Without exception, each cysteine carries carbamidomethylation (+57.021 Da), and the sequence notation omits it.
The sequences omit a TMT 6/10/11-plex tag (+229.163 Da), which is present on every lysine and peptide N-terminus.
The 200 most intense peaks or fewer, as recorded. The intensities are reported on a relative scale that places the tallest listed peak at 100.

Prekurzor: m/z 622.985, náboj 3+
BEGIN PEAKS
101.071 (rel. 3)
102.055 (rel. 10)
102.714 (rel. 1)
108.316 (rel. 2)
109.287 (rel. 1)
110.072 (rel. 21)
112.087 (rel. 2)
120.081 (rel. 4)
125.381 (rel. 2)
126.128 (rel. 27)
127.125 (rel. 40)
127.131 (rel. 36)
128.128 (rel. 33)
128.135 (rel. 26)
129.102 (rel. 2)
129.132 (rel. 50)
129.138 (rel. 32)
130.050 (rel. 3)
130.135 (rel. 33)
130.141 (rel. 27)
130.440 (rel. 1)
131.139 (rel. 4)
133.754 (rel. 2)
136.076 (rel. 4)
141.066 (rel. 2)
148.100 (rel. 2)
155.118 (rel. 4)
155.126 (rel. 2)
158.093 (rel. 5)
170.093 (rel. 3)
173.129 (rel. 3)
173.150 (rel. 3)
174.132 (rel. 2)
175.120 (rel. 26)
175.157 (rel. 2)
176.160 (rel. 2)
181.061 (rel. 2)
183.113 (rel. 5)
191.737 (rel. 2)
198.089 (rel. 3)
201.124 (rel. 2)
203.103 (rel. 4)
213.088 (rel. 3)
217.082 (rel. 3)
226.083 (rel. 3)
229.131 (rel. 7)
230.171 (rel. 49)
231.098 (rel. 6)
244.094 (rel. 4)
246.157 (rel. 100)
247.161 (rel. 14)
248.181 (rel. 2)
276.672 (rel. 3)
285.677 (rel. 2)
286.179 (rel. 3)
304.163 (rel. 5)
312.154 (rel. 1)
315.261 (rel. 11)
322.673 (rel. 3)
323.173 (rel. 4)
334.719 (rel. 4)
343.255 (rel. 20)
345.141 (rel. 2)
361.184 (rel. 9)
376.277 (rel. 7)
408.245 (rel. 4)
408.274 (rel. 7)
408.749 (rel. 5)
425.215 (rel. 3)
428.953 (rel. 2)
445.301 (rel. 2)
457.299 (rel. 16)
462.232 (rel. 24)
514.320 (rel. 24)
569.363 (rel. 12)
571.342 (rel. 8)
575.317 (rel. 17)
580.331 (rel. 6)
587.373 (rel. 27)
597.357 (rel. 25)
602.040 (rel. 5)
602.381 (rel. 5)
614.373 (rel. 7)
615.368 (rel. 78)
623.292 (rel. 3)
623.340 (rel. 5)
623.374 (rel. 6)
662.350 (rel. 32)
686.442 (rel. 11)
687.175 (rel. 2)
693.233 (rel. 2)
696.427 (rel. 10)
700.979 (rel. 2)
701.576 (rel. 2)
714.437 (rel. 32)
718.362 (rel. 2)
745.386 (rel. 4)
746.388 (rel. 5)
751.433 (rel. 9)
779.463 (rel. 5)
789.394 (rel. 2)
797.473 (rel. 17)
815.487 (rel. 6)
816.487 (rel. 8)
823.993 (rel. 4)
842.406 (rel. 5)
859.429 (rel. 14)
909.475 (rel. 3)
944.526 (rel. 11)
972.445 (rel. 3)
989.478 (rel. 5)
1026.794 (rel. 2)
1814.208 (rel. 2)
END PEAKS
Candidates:
#1 INGTVTENM(+15.99)SLTDAR | 99%
Modified residues: oxidation on M9
Chemical formula: C73[13C]4H132N21[15N]O29S
Calculated monoisotopic mass: 1865.9356 Da
Share of listed intensity explained: 79%
Bonds covered: 13 of 14
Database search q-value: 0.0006
From protein: Tight junction protein 2 (TJP2, Q9UDY2)
Position in protein: 353-367
Precursor neutral mass: 1865.933 Da
Interpreted peaks:
175.120 y1
246.157 y2
361.184 y3
462.232 y4
575.317 y5
662.350 y6
343.255 b1
457.299 b2
514.320 b3
615.368 b4
714.437 b5
815.487 b6
944.526 b7
158.093 y1-NH3
229.131 y2-NH3
322.673 y6-H2O²⁺
745.386 y7-CH4SO
859.429 y8-CH4SO
597.357 b4-H2O
696.427 b5-H2O
797.473 b6-H2O
315.261 a1
587.373 a4
686.442 a5
173.129 int. TV-CO
183.113 int. TV-H2O
201.124 int. TV
203.103 int. TE-CO
213.088 int. TE-H2O
217.082 int. TD
226.083 int. EN-H2O
231.098 int. TE
244.094 int. EN
345.141 int. TEN
102.055 Imm-E
112.087 Imm-R-NH3
230.171 cleaved tag
126.128 reporter ion
127.125 reporter ion
127.131 reporter ion
128.128 reporter ion
128.135 reporter ion
129.132 reporter ion
129.138 reporter ion
130.135 reporter ion
130.141 reporter ion
131.139 reporter ion
247.161 y2 M+1

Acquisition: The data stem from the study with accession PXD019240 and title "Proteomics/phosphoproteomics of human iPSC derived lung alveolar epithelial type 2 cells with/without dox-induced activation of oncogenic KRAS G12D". The origin of the sample is Homo sapiens. Conditions of this sample: strain: iPSC line with NKX2-1 GFP and SFTPC tdTomato reporters; material: iPSC-derived alveolar epithelial type 2 cells; genotype: doxycycline-inducible KRAS G12D in AAVS1; extract: whole proteome; tmt mix: doxycycline vs vehicle. Cleaved with trypsin. Instrument of acquisition: Q Exactive HF-X. Processing: isotope clusters collapsed and converted to charge 1; other peaks left as measured.